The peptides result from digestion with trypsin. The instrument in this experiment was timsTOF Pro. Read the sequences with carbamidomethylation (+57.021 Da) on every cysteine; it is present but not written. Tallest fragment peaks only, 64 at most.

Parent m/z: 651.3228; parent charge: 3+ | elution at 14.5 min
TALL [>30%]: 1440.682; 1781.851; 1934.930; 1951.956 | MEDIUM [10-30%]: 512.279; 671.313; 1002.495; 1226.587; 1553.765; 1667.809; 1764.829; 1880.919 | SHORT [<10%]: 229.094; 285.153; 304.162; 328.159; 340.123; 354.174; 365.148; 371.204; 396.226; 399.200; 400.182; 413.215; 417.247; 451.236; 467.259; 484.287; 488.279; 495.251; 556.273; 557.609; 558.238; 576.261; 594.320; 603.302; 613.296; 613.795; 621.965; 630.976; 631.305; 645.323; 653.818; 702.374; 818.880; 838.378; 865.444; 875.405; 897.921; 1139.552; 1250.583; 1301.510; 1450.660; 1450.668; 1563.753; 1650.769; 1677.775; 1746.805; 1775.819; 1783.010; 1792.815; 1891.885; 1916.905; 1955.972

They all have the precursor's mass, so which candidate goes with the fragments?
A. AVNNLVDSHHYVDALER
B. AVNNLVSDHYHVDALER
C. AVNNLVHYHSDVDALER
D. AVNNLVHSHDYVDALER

Chosen: A (AVNNLVDSHHYVDALER).

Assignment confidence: 99%
Fragment matches: 229.094 is NN internal | 285.153 is b3 | 304.162 is y2 | 328.159 is VNN internal | 340.123 is DSH internal | 371.204 is a4 | 399.200 is b4 | 417.247 is y3 | 484.287 is a5 | 488.279 is y4 | 495.251 is b5-NH3 | 512.279 is b5 | 594.320 is b6-NH3 | 603.302 is y5 | 613.795 is y10²⁺ | 645.323 is precursor-H2O³⁺ | 671.313 is y11²⁺ | 702.374 is y6 | 865.444 is y7 | 1002.495 is y8 | 1139.552 is y9 | 1226.587 is y10 | 1250.583 is b11 | 1440.682 is y12 | 1553.765 is y13 | 1650.769 is y14-NH3 | 1667.809 is y14 | 1764.829 is y15-NH3 | 1781.851 is y15 | 1880.919 is y16 | 1951.956 is precursor